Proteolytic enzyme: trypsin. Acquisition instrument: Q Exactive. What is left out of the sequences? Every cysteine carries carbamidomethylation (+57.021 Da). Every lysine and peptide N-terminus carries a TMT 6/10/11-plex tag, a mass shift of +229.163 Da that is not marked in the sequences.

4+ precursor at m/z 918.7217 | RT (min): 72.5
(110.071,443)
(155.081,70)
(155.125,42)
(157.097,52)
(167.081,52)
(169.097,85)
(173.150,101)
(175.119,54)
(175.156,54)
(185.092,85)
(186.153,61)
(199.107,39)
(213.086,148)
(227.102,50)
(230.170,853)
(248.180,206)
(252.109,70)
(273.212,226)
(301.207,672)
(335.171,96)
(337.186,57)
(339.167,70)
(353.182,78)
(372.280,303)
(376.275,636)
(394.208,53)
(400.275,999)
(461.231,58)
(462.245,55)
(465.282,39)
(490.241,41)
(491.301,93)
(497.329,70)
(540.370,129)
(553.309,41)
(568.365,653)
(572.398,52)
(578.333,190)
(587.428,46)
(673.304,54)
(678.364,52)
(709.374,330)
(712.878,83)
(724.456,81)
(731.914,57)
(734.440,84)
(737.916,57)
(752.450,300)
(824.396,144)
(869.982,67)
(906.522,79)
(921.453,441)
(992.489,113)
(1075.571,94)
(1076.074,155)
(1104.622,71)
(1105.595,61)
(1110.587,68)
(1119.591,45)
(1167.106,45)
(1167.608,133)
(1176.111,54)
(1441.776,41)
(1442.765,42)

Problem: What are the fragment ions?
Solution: {"376.275": "y1 +K", "491.301": "y2 +D", "578.333": "y3 +S", "709.374": "y4 +M", "824.396": "y5 +D", "921.453": "y6 +P", "461.231": "y6(2+)", "992.489": "y7 +A", "1075.571": "y19(2+)", "301.207": "b1 +A", "400.275": "b2 +V", "497.329": "b3 +P", "568.365": "b4 +A", "752.450": "b6 +PS", "906.522": "b8 +PG", "1104.622": "b10 +PT", "678.364": "b12(2+) +HN", "1167.106": "y21-98(2+)", "734.440": "b6-18", "712.878": "b13-98(2+)", "273.212": "a1", "372.280": "a2", "540.370": "a4", "724.456": "a6", "155.081": "internal PG", "157.097": "internal GV", "167.081": "internal PS-18", "169.097": "internal PA", "185.092": "internal PS", "199.107": "internal PT", "213.086": "internal PD", "227.102": "internal PE", "252.109": "internal HN", "337.186": "internal PPAA", "339.167": "internal PSPG", "353.182": "internal PAPS", "394.208": "internal PPAAG", "490.241": "internal PGPTH", "553.309": "internal PELGR", "110.071": "immonium H", "230.170": "intact tag", "1076.074": "y19(2+)+i"}

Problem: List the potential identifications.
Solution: AVPAPSPGPTHNS[+79.9663]PELGRPPAAGVLAPDMSDK
Assignment confidence: 0.99
Runners-up: -

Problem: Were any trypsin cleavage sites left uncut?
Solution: None were missed.